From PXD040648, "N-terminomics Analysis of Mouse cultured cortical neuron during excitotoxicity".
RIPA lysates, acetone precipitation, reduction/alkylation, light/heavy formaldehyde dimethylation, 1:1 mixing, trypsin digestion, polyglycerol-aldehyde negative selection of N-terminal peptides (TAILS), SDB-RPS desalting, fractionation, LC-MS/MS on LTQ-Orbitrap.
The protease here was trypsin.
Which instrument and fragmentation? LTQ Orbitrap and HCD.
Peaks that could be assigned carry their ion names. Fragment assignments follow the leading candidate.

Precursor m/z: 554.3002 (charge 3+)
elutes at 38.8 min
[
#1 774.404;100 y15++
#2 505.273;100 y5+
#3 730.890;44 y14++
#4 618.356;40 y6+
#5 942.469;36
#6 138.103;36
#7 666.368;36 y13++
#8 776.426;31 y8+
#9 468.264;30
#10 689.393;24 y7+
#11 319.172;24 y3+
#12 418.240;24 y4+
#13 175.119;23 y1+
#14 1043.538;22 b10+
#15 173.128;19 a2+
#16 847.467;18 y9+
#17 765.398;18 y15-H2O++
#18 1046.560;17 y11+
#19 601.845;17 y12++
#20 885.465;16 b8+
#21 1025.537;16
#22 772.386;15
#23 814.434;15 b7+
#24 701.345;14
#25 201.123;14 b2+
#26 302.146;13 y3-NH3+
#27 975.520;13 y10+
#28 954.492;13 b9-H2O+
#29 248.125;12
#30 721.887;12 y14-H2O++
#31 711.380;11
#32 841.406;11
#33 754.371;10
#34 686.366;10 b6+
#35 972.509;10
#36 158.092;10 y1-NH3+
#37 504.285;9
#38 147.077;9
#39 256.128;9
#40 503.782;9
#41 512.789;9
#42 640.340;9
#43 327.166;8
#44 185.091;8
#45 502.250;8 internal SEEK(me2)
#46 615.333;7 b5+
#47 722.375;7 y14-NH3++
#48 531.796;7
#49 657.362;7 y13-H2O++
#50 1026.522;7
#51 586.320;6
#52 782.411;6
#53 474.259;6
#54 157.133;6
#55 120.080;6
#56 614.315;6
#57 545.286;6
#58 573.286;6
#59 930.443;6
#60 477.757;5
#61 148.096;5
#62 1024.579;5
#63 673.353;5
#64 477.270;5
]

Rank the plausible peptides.
LSEEK(me2)AQASAISVGSR - highly likely, 90%

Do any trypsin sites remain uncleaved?
Zero.

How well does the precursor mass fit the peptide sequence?
The calculated m/z is 554.3003, so the error is -0.2 ppm.

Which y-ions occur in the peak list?
y1, y3, y4, y5, y6, y7, y8, y9, y10, y11, y12, y13, y14 and y15.